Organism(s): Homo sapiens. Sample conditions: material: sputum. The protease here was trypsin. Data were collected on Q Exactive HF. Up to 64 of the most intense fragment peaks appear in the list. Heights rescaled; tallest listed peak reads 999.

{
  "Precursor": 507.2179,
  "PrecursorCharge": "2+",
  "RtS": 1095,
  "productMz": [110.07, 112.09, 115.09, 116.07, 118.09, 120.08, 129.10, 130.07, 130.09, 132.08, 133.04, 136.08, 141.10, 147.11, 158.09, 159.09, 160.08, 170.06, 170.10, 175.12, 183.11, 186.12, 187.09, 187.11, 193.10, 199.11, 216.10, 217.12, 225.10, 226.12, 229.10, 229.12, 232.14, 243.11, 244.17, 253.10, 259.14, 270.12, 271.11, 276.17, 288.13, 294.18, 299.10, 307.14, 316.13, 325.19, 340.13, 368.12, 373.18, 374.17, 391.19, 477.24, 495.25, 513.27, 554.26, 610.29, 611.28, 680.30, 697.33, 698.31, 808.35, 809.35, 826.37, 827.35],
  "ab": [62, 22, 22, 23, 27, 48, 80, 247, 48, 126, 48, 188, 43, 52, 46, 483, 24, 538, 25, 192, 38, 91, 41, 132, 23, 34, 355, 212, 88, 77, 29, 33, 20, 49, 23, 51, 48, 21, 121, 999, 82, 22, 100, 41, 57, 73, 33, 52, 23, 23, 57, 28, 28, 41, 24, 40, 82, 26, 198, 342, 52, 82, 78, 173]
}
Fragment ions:
175.12: y_1 +R
276.17: y_2 +T
391.19: y_3 +N(deam)
554.26: y_4 +Y
611.28: y_5 +G
698.31: y_6 +S
827.35: y_7 +E
316.13: b_2 +WE
158.09: y_1-NH3
259.14: y_2-NH3
373.18: y_3-H2O
374.17: y_3-NH3
680.30: y_6-H2O
809.35: y_7-H2O
288.13: a_2
112.09: immonium R-NH3
136.08: immonium Y
159.09: immonium W
Candidate sequences:
- WESGYN(deam)TR	0.99
Elemental formula: C44H60N12O16
Calculated monoisotopic mass: 1012.4250 Da
Precursor mass error: -3.7 ppm
Matched intensity: 45%
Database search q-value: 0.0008
Measured neutral mass: 1012.421 Da
Residues the ladder does not order: none